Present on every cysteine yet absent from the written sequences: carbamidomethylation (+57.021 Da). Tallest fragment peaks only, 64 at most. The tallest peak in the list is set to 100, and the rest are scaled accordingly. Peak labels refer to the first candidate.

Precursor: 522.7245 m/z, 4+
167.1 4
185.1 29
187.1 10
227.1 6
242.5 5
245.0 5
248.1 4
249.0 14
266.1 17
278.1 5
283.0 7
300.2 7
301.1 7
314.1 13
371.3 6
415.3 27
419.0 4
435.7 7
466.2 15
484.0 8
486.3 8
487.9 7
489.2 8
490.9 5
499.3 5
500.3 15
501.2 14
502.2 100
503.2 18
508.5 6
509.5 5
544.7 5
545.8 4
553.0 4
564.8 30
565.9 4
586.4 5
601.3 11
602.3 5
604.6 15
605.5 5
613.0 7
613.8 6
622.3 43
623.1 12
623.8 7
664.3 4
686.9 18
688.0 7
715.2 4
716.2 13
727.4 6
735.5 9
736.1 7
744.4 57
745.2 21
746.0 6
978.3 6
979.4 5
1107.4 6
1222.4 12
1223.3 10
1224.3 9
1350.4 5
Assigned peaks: y1 +R[Label:13C(6)15N(4)] at 185.1, y2 +E at 314.1, y4 +ST at 502.2, y5 +V at 601.3, y5(2+) at 301.1, y6 +D at 716.2, b2 +HQ at 266.1, b7(2+) at 435.7, b8(2+) +E at 500.3, b9(2+) +E at 564.8, b10(2+) +D at 622.3, b11(2+) +E at 686.9, b12(2+) +D at 744.4, y1-H2O at 167.1, b2-H2O at 248.1, b2-NH3 at 249.0, b12-H2O(2+) at 735.5, y3 or b10(3+) at 415.3, y4 M+1 at 503.2, y5 M+1 at 602.3
Call: HQGHR[Label:13C(6)15N(4)]DEEEDEDVSTER[Label:13C(6)15N(4)]
Reliability: secure, 99%
PTMs: a heavy SILAC label on R5 and a heavy SILAC label on R17; Calculated mass: 2086.8691 Da; Explained intensity: 58%; Bond coverage: 10 of 16; Organism: Homo sapiens; Residues whose order the peaks leave open: H1-Q2, G3-E7, S14-T15

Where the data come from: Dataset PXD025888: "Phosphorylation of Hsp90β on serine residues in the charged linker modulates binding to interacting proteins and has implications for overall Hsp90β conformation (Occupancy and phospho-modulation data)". Biological source: Homo sapiens. Acquisition was done on Orbitrap Fusion. Fragment tolerance: 0.5 m/z.